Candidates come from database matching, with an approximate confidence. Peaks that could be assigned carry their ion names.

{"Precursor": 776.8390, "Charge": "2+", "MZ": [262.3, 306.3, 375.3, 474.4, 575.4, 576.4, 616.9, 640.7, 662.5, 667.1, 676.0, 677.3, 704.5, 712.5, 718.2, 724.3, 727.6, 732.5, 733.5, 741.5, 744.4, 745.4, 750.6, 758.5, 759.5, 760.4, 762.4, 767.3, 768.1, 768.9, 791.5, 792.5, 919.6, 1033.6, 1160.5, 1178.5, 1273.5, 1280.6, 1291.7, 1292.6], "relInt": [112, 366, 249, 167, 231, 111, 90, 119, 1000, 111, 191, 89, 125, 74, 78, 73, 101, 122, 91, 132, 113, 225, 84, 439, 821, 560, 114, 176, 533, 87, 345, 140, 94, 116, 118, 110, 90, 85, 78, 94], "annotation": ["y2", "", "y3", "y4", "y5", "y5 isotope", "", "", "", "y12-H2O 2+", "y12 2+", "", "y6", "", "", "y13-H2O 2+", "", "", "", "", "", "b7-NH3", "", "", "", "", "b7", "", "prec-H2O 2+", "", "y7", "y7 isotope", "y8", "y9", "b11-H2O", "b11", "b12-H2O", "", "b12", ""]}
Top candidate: SDSDDNQSETVISR, probability 99%
PTMs: none
Formula: C59H97N19O30
Calculated mass: 1551.6649 Da
Precursor error: -0.9 ppm
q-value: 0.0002
Protein match: UBX domain-containing protein 1 (CGI_10006653, K1QYD0)

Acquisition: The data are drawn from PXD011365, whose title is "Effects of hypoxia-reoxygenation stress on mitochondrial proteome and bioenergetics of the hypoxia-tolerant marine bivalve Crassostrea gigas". The sample comes from Magallana gigas. Sample details: material: gill mitochondria; extract: phosphoprotein-enriched mitochondrial proteins. Proteins were digested with trypsin. Fragment tolerance: 0.5 m/z.